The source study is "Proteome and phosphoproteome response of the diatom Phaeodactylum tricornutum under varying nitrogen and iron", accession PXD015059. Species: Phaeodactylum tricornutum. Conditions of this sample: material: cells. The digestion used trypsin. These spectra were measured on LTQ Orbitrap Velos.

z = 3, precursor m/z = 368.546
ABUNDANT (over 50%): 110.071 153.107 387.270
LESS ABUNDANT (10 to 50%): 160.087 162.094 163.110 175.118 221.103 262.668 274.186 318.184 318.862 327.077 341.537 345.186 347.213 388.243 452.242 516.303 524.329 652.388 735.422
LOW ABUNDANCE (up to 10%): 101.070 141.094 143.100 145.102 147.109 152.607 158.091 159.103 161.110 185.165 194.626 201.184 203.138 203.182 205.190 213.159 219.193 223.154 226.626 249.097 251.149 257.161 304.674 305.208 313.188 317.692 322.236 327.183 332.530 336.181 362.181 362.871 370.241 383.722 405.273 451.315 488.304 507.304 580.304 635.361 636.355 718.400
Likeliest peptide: [+304.2054]-SGMHIVR - fairly confident
Molecular formula: C40[13C]7H82N15[15N]O12S; Explained intensity: 37%; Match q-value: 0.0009; From protein: Uncharacterized protein (PTTT1_LOCUS19936, A0A8J9X3F1); Location: 70-76; Stretches of unproven order: S1-M3
Fragment matches: 110.071 -> H immonium; 158.091 -> y1-NH3; 175.118 -> y1; 257.161 -> y2-NH3; 262.668 -> y4++; 274.186 -> y2; 362.871 -> parent-NH3+++; 370.241 -> y3-NH3; 387.270 -> y3; 507.304 -> y4-NH3; 524.329 -> y4; 580.304 -> b3